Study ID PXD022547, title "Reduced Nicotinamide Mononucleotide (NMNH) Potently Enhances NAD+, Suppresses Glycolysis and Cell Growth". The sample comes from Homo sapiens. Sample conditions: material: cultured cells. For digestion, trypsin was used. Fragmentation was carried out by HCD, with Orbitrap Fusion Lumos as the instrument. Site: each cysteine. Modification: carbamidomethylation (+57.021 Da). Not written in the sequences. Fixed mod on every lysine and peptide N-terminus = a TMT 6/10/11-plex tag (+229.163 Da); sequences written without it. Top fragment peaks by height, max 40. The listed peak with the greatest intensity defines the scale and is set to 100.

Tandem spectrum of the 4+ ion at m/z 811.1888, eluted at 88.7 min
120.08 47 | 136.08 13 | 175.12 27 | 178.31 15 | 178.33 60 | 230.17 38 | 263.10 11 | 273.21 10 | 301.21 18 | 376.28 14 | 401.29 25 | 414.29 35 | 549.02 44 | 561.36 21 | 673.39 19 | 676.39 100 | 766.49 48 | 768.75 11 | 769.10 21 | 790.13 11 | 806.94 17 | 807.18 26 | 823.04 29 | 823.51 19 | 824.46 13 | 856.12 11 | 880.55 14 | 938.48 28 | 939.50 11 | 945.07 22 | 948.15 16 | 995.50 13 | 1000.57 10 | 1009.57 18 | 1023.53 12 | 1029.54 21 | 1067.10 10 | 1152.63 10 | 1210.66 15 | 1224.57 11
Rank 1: ALFDFN(deam)GNDEEDLPFKKGDILR - very high
Modifications: deamidation on N6 | Molecular formula: C139[13C]12H232N31[15N]3O44 | Calculated monoisotopic mass: 3240.7275 Da | Mass error: -0.4 ppm | Share of listed intensity explained: 69% | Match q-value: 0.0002 | Measured neutral mass: 3240.726 Da | Order not fixed by the main ion series: F5-N6, P14-D19
Peaks accounted for:
676.39 → b4
766.49 → y9²⁺
120.08 → imm F
549.02 → y10³⁺
230.17 → cleaved tag
414.29 → b2
823.04 → y10²⁺
938.48 → b6
175.12 → y1
401.29 → y3
945.07 → y12²⁺
561.36 → b3
673.39 → y13³⁺
301.21 → b1
806.94 → p-NH3⁴⁺
880.55 → y11²⁺
995.50 → b7
1224.57 → b9
263.10 → int FD
768.75 → y16³⁺
856.12 → y18³⁺
1067.10 → y14²⁺
273.21 → a1
1152.63 → y16²⁺
1000.57 → y13-H2O²⁺